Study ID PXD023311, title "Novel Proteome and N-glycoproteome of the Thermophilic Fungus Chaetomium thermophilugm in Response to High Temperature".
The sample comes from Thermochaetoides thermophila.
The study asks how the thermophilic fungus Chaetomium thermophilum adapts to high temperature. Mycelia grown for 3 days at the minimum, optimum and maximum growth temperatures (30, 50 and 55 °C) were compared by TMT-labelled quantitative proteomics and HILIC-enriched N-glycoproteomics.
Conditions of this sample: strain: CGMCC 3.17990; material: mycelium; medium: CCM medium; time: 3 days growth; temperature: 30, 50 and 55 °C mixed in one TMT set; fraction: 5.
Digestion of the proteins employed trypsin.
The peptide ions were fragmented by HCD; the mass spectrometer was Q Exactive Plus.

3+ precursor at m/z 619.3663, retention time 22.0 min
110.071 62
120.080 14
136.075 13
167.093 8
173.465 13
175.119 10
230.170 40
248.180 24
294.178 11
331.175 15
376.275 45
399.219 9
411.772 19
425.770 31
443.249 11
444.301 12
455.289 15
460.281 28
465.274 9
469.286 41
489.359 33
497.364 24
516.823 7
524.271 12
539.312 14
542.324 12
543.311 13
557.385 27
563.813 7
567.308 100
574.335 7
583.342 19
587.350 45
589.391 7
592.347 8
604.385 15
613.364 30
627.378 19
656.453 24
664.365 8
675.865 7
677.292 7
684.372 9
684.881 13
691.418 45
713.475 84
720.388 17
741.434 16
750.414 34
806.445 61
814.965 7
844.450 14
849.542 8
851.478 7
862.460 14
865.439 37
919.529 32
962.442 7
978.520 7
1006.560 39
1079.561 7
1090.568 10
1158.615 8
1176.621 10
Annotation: immonium H = 110.071, cleaved tag = 230.170, y1 = 376.275, b6 2+ = 425.770, b2 = 444.301, b7-H2O 2+ = 460.281, b7 2+ = 469.286, y2 = 489.359, b8-H2O 2+ = 516.823, b3 = 557.385, b9-H2O 2+ = 574.335, b9 2+ = 583.342, y3 = 604.385, prec-H2O 3+ = 613.364, b4 = 656.453, b11 2+ = 684.372, y4 = 691.418, b5 = 713.475, y5 = 806.445, y6 = 919.529, y7 = 1006.560
First choice: (+229.16)-TILVGHSLDSDLK(+229.16) (0.99)
Matched intensity: 51% | Cleavages seen: 11 of 12 | Source protein: Exonuclease domain-containing protein (CTHT_0008960, G0S071) | Protein positions: 404-416 | Species: Chaetomium thermophilum | Measured neutral mass: 1855.077 Da | Order taken from the database: T1-I2